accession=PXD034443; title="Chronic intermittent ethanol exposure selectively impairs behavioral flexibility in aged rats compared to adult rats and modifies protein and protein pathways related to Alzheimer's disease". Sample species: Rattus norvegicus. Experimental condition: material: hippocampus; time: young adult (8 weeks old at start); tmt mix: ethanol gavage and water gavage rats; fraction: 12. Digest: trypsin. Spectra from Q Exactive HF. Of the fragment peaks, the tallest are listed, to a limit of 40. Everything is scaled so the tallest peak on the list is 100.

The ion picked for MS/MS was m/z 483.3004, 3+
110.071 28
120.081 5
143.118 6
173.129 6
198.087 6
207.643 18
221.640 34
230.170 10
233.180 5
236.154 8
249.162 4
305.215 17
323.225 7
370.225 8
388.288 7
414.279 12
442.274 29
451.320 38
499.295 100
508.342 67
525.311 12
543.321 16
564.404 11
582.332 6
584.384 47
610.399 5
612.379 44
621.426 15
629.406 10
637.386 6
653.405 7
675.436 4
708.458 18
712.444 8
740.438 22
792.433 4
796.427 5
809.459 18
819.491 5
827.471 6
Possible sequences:
* [TMTpro]-HGLQSLGK[TMTpro]	99%
Calculated mass: 1446.8804 Da | Observed mass: 1446.879 Da | Order not shown by the fragments: none
Peak labels: 110.071 = imm(H), 221.640 = b1++, 305.215 = whole tag, 414.279 = a1, 442.274 = b1, 451.320 = y1, 499.295 = b2, 508.342 = y2, 584.384 = a3, 612.379 = b3, 621.426 = y3, 708.458 = y4, 712.444 = a4, 740.438 = b4, 809.459 = b5-H2O, 819.491 = y5-NH3, 827.471 = b5